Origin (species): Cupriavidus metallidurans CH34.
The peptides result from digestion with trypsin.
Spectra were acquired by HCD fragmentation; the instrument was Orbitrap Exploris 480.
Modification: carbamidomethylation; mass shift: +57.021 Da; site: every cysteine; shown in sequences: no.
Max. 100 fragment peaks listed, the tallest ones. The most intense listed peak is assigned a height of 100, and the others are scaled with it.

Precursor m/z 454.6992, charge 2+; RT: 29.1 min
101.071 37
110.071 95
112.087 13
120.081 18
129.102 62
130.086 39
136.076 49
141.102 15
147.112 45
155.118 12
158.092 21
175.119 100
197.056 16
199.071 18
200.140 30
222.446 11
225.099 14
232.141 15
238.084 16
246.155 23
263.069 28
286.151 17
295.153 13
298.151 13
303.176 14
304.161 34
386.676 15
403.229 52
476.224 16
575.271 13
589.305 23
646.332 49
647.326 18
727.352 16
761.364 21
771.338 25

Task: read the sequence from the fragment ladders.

The precursor sits at m/z 454.6992 with charge 2+, so the neutral mass is 907.384 Da.

y series (read from the C-terminus; start 19.018, water plus a proton):
y1 175.119: +156.101 = R
y2 304.161: +129.042 = E
y3 403.229: +99.068 = V
y4 589.305: +186.076 = W
y5 646.332: +57.027 = G
y6 761.364: +115.032 = D
Whole peptide (MH+) minus the last y ion: 147.03 = M(+15.99)

The assignment is M[Oxidation]DGWVER, and calculation gives its mass as 907.386 Da.

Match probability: 99%
Fragment ions: immonium R-NH3 = 112.09, y1-NH3 = 158.09, y1 = 175.12, b2-CH4SO = 199.07, b2 = 263.07, y2-H2O = 286.15, y4²⁺ = 295.15, y2 = 304.16, y3 = 403.23, y4 = 589.31, y5 = 646.33, y6 = 761.36